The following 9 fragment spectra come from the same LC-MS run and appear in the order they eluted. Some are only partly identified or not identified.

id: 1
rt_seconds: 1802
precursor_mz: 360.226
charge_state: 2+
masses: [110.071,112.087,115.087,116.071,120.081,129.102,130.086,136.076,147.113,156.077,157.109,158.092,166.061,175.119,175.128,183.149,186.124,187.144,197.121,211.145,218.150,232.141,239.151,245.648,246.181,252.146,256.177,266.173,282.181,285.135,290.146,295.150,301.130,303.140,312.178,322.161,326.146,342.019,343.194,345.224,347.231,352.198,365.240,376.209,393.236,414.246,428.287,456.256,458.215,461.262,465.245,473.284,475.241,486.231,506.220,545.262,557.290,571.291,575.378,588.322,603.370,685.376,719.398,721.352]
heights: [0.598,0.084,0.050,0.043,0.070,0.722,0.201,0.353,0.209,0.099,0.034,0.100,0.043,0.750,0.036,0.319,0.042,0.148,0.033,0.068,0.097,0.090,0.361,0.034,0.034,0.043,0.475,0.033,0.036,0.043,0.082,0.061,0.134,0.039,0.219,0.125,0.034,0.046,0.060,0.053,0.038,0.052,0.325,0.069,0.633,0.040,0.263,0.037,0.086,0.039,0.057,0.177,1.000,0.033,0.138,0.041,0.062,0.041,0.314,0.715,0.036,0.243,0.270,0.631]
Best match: none found
A peptide near this m/z would explain some peaks: VRHPLYHR (3+, m/z 359.87): 175.12 y1 | 256.18 b2 | 312.18 y2 | 393.24 b3 | 475.24 y3 | 588.32 y4 | 603.37 b5 | 685.38 y5

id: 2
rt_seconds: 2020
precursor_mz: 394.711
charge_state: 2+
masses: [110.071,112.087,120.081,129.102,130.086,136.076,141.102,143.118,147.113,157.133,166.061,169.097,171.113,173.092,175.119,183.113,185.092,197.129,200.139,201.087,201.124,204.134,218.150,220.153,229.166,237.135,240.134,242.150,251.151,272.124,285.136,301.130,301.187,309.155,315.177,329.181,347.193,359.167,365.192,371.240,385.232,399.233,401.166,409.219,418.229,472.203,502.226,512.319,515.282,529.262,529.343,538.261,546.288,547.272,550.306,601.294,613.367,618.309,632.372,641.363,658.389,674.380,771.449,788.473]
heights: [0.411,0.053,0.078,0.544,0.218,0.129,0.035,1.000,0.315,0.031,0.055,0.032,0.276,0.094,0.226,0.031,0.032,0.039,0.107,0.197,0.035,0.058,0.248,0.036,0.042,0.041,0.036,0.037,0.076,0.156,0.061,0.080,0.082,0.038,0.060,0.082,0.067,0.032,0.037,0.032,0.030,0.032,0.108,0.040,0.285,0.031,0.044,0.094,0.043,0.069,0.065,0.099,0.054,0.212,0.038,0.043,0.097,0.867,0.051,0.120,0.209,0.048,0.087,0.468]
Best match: GLAEAEAK - 95%
Peaks accounted for: 129.10 y1-18 | 130.09 y1-17 | 143.12 a2 | 147.11 y1 | 171.11 b2 | 173.09 AE-28 internal | 200.14 y2-18 | 201.09 AE internal | 201.12 y2-17 | 218.15 y2 | 242.15 b3 | 272.12 AEA internal | 329.18 y3-18 | 347.19 y3 | 401.17 AEAE internal | 418.23 y4 | 529.26 y5-18 | 547.27 y5 | 618.31 y6

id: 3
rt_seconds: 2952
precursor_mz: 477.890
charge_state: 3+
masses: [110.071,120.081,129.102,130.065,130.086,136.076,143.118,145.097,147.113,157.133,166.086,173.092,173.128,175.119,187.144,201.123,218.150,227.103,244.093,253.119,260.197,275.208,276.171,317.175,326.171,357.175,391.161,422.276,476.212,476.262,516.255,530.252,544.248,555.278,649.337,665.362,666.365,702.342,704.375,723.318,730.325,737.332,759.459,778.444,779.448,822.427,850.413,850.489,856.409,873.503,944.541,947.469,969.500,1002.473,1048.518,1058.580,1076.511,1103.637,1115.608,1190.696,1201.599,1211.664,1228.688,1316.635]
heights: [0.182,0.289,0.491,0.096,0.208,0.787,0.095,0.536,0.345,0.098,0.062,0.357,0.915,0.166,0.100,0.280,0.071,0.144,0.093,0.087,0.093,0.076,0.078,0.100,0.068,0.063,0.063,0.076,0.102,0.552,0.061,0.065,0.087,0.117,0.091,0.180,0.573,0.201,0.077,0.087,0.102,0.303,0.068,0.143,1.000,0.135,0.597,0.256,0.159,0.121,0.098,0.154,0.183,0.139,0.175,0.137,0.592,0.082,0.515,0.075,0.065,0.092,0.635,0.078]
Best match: EFREWESSYAK - 80% / something else - 20%
Peaks accounted for: 120.08 immonium F | 129.10 y1-18 | 130.09 y1-17 | 136.08 immonium Y | 147.11 y1 | 201.12 y2-17 | 218.15 y2 | 544.25 b4-18 | 555.28 y5 | 730.33 b5-18
Probable co-eluting peptide: TVLGNANKEELLK (3+, m/z 476.94): 260.20 y2 | 759.46 y6 | 873.50 y7 | 944.54 y8 | 1058.58 y9 | 1115.61 y10 | 1228.69 y11

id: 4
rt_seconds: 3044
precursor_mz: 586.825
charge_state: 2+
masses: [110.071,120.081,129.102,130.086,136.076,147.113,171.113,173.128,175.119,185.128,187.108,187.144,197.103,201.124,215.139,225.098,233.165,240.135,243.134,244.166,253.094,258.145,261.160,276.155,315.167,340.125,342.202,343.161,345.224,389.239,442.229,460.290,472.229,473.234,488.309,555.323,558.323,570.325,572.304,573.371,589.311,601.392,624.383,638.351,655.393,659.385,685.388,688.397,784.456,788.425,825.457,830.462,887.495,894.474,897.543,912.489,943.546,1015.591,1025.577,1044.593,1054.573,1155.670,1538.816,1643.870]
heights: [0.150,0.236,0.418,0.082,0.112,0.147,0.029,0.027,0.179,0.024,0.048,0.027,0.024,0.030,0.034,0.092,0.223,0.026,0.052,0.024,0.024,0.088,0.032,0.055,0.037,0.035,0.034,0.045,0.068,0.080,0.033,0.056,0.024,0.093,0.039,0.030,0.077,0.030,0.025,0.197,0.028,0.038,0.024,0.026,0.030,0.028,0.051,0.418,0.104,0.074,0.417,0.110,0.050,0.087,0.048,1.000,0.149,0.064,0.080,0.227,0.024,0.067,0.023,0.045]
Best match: no peptide assigned

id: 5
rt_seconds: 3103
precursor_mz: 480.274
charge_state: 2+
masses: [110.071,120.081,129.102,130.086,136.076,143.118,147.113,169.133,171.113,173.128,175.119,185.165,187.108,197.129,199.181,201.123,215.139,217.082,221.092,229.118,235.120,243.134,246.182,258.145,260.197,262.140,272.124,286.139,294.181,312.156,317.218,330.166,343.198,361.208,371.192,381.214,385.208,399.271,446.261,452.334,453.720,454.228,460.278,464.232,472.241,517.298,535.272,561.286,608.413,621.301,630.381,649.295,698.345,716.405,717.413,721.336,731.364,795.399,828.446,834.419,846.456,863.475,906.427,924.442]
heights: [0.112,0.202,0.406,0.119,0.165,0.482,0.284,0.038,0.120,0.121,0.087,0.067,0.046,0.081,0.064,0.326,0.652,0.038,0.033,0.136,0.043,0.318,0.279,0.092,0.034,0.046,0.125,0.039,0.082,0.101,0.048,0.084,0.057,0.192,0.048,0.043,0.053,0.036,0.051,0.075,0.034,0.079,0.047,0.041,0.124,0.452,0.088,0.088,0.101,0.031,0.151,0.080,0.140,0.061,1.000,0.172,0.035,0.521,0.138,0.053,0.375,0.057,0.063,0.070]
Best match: LESIGVDVK - 99%
Peaks accounted for: 129.10 y1-18 | 130.09 y1-17 | 143.12 IG-28 internal | 147.11 y1 | 171.11 IG internal | 173.13 SI-28 internal | 201.12 SI internal | 215.14 a2 | 217.08 ES internal | 243.13 b2 | 246.18 y2 | 258.15 SIG internal | 272.12 GVD internal | 312.16 b3-18 | 330.17 b3 | 343.20 y3-18 | 361.21 y3 | 371.19 GVDV internal | 385.21 IGVD internal | 460.28 y4 | 517.30 y5 | 630.38 y6 | 717.41 y7 | 828.45 y8-18 | 846.46 y8

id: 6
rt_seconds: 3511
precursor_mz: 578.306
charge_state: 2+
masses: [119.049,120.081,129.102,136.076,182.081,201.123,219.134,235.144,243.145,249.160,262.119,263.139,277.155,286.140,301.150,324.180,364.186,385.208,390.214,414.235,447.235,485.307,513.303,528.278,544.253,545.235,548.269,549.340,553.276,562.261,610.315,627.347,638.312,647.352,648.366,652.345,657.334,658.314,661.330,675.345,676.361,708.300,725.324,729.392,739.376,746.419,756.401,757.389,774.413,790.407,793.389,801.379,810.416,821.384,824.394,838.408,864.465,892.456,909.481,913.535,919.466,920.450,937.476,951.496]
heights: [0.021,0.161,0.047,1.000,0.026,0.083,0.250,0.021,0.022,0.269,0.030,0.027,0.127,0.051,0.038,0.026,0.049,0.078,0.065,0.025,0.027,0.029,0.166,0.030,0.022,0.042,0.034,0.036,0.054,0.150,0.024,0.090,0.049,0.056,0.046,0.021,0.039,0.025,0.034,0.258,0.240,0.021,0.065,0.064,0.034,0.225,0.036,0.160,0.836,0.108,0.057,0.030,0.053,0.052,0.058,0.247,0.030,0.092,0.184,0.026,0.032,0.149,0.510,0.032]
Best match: unidentified

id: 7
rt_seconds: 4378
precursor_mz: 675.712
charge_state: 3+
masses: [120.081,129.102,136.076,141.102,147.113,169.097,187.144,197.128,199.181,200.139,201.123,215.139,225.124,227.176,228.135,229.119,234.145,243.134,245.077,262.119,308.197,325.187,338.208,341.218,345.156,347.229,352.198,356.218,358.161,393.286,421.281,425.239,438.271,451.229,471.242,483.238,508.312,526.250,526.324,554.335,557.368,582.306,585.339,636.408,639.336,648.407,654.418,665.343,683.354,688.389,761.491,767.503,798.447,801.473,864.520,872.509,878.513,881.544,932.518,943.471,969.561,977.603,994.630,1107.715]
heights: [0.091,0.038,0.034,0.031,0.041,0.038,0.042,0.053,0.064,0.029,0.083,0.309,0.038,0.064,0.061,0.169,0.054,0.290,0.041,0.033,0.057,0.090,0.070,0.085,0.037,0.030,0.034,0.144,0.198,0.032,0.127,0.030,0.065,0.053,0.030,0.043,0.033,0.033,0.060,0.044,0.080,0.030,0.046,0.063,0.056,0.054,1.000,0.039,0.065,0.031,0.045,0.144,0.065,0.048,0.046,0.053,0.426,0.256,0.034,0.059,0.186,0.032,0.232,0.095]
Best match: TLHMVTPYIPAIDELIAK - 90%
Peaks accounted for: 129.10 y1-18 | 136.08 immonium Y | 147.11 y1 | 187.14 a2 | 197.13 b2-18 | 200.14 y2-18 | 201.12 y2-17 | 215.14 b2 | 352.20 b3 | 483.24 b4 | 582.31 b5 | 665.34 b6-18 | 683.35 b6 | 688.39 y6 | 801.47 y7 | 872.51 y8 | 943.47 b8 | 969.56 y9
Probable co-eluting peptide: EIILNLPPLISK (2+, m/z 675.43): 234.15 y2 | 243.13 b2 | 347.23 y3 | 356.22 b3 | 557.37 y5 | 654.42 y6 | 767.50 y7 | 881.54 y8 | 994.63 y9 | 1107.72 y10

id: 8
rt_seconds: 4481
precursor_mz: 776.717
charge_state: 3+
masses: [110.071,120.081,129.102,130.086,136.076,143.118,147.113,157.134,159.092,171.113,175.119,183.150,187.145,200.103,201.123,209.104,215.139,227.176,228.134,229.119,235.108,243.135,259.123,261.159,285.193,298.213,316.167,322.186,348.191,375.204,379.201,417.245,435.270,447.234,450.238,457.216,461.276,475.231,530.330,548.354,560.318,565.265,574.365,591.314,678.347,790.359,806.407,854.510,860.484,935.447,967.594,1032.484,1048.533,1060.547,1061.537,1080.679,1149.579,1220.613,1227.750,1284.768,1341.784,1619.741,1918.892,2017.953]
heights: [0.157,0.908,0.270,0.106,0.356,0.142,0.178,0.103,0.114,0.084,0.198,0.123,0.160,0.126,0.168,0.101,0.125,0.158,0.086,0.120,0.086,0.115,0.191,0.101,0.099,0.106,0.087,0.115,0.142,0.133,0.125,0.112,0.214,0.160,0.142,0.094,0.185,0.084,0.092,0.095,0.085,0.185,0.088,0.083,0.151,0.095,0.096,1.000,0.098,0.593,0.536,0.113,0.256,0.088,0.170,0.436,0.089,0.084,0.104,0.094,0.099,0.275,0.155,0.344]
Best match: SSTGQTLDIEFTLEQLDATMK - 99%
Peaks accounted for: 120.08 immonium F | 129.10 y1-18 | 130.09 y1-17 | 147.11 y1 | 379.20 y3 | 450.24 y4 | 565.27 y5 | 678.35 y6 | 790.36 b8 | 806.41 y7 | 935.45 y8 | 1032.48 b10 | 1048.53 y9 | 1149.58 y10

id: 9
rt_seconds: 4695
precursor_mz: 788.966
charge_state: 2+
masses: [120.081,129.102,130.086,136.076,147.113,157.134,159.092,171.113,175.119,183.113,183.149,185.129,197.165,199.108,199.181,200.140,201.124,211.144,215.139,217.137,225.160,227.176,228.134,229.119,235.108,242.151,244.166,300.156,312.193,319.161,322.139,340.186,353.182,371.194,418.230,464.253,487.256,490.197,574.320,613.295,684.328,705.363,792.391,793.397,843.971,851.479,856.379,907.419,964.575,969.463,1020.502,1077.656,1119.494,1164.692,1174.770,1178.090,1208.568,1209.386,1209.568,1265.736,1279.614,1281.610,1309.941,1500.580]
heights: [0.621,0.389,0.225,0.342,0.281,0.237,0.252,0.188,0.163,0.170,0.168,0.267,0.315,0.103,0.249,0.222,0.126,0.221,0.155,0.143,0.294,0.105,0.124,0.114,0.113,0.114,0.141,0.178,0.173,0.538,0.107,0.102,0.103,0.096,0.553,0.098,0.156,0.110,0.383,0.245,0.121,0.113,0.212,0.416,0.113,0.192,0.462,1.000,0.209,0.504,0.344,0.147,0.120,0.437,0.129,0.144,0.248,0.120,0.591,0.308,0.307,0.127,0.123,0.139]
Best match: TPLTSIITYVDLLK - 90%
Peaks accounted for: 129.10 y1-18 | 130.09 y1-17 | 136.08 immonium Y | 147.11 y1 | 171.11 a2 | 199.11 b2 | 312.19 b3 | 851.48 y7 | 964.58 y8 | 1077.66 y9 | 1164.69 y10 | 1265.74 y11

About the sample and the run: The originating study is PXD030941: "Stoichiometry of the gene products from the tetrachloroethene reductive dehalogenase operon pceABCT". The protease here was trypsin. MS/MS acquired on Orbitrap Exploris 480.